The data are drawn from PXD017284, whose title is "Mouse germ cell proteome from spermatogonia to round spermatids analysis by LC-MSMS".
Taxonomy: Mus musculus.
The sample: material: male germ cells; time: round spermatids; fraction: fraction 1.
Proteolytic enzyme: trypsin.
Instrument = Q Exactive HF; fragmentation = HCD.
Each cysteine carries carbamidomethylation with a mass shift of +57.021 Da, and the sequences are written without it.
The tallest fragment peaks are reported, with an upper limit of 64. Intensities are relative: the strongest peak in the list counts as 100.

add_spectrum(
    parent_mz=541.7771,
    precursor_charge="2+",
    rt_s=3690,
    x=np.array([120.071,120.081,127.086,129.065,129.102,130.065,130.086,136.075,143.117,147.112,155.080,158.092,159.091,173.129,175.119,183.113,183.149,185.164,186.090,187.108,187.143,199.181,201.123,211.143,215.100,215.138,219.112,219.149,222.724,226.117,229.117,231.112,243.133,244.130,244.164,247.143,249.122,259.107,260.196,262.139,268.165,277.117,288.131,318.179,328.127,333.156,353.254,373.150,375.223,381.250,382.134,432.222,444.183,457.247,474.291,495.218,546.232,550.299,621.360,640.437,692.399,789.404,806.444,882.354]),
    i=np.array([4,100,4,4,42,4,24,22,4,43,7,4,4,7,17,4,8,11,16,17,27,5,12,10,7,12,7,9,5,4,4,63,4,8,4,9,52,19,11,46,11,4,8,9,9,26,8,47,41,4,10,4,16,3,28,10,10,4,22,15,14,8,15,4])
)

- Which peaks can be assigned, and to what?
  F immonium 120.08
y_1-18 129.10
y_1-17 130.09
y_1 147.11
int LD-28 201.12
int AF 219.11
int FV-28 219.15
int LD 229.12
y_2-18 244.13
int FV 247.14
a_2 249.12
b_2-18 259.11
y_2 262.14
b_2 277.12
int AFV 318.18
int FNA 333.16
b_3-18 373.15
y_3 375.22
int NAFV 432.22
b_4-18 444.18
y_4 474.29
y_5 621.36
y_6 692.40
y_7 806.44

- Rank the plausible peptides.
  EFNAFVLDK (confident)

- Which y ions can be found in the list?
  y1, y2, y3, y4, y5, y6 and y7.